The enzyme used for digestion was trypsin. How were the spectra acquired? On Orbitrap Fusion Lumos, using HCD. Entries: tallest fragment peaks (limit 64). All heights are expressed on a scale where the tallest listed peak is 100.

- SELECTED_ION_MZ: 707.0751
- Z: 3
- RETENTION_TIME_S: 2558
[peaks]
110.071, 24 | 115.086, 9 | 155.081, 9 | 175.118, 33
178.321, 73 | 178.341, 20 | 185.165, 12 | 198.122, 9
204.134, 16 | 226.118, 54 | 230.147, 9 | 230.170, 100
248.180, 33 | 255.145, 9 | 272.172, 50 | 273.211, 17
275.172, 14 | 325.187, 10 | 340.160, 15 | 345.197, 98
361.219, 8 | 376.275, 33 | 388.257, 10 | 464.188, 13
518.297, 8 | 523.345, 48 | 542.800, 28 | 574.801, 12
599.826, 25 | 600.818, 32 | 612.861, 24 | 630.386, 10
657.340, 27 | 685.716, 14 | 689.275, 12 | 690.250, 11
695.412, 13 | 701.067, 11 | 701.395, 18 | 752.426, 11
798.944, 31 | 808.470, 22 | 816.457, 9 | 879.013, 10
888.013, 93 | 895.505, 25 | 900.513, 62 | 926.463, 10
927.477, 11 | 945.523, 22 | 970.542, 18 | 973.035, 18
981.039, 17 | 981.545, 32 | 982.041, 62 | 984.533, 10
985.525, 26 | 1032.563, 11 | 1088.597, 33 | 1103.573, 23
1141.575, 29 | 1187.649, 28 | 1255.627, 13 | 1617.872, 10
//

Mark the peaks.
y1 (376.275); y2 (523.345); y5 (808.470); y6 (895.505); y7 (1032.563); y8++ (695.412); y9++ (752.426); y12++ (888.013); b1 (345.197); b7++ (612.861); b11++ (798.944); y12-H2O++ (879.013); precursor-H2O+++ (701.067); precursor-NH3+++ (701.395); immonium H (110.071); whole tag (230.170)

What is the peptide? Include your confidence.
[TMT6plex]-N[Deamidated]GTLNK[TMT6plex]HSGIDFK[TMT6plex] (confident)

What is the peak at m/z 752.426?
The ion y9++ accounts for m/z 752.426: the last 9 residues (NKHSGIDFK), charge 2+.